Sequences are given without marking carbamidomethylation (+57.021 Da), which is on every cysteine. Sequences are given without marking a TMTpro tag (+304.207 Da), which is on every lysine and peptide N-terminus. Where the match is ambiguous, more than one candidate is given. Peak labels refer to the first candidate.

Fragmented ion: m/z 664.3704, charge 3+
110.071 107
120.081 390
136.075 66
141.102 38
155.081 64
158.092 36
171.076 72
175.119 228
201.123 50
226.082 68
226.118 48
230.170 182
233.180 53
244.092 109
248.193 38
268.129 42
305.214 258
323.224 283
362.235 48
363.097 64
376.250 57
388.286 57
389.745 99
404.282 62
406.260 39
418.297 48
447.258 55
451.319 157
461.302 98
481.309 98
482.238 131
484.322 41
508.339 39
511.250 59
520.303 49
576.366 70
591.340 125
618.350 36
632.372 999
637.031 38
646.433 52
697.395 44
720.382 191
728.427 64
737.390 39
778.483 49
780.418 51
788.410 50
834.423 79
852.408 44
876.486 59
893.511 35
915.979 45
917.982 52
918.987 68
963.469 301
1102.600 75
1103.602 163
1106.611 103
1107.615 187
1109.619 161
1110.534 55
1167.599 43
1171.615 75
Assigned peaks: 175.119 [y1]; 778.483 [y4]; 389.745 [y4++]; 893.511 [y5]; 447.258 [y5++]; 376.250 [b1]; 576.366 [b3]; 158.092 [y1-NH3]; 876.486 [y5-NH3]; 136.075 [imm Y]; 305.214 [tag ion]
Suggested sequence: ATVMLYDDGNKR
Est. probability: 90%
Modifications: only the fixed ones | Formula: C74[13C]14H145N19[15N]4O26S | Precursor error: +4.6 ppm | Matched intensity: 15% | Bond coverage: 5 of 11 | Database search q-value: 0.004 | Protein: Vasodilator-stimulated phosphoprotein (VASP, P50552) | Precursor neutral mass: 1990.089 Da

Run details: Organism: Homo sapiens. Digestion enzyme: trypsin. MS2 spectra: HCD, acquired on Orbitrap Exploris 480.